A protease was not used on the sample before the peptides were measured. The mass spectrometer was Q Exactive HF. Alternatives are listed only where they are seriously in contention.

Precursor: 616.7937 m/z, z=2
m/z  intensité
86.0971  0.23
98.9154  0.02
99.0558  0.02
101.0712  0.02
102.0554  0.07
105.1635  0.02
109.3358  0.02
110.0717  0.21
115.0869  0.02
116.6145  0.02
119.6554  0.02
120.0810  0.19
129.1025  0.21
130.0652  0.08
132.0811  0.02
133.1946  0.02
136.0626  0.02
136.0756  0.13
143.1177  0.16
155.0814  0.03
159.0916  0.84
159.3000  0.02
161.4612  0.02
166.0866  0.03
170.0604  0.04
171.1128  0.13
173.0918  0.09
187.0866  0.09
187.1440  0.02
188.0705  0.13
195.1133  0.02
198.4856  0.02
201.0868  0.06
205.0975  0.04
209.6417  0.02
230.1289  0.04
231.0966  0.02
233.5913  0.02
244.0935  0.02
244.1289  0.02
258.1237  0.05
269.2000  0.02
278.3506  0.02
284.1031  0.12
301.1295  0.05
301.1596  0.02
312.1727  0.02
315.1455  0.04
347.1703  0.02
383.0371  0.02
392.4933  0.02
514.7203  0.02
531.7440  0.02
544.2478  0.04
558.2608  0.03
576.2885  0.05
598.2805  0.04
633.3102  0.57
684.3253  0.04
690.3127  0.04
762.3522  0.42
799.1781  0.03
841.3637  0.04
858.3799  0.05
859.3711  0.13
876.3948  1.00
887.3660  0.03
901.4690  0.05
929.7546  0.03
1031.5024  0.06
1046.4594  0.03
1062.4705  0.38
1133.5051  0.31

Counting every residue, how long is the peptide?
Residues: 10.

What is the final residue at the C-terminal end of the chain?
Residue: tryptophan (W).

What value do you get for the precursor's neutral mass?
Result 1231.573 Da; calc: (m/z − 1.00728) × 2.

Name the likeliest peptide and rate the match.
VAWNEGSRQW
Confidence in the match: high, 99%

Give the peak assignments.
205.0975: y1, 576.2885: y4, 633.3102: y5, 762.3522: y6, 876.3948: y7, 1062.4705: y8, 531.7440: y8++, 1133.5051: y9, 171.1128: b2, 187.0866: y1-H2O, 315.1455: y2-H2O, 858.3799: y7-H2O, 859.3711: y7-NH3, 143.1177: a2, 230.1289: internal AW-CO, 244.0935: internal NE, 258.1237: internal AW, 301.1295: internal WN, 301.1596: internal GSR, 101.0712: immonium Q, 102.0554: immonium E, 159.0916: immonium W

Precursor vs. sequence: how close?
A theoretical m/z of 616.7940 puts the error at -0.5 ppm.

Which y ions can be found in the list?
y1, y4, y5, y6, y7, y8 and y9.

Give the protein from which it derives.
Vacuolar ATPase assembly integral membrane protein VMA21 (VMA21, Q3ZAQ7), residues 86 to 95.

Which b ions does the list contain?
b2.